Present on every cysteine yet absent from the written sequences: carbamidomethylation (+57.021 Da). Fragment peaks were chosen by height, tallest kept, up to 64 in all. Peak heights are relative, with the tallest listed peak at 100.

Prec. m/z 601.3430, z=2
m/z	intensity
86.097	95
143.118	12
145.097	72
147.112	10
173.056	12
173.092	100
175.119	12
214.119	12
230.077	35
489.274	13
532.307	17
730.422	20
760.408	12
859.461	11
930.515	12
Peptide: TAVGIDIGGTGIK
Conf.: good
Modified residues: none | Error: +0.0 ppm | Matched intensity: 71% | Cleavages seen: 5 of 12 | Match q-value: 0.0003
Fragment annotation: 147.112 [y(1) +K]; 532.307 [y(6)]; 760.408 [y(8) +DI]; 930.515 [y(10) +GI]; 173.092 [b(2) +TA]; 145.097 [a(2)]; 86.097 [imm L/I]

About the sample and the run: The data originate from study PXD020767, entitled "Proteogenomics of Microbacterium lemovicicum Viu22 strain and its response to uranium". The sample material stems from Microbacterium sp. LEw-1055. The sample: strain: Viu22. Digestion was done with trypsin. The instrument used was Q Exactive HF.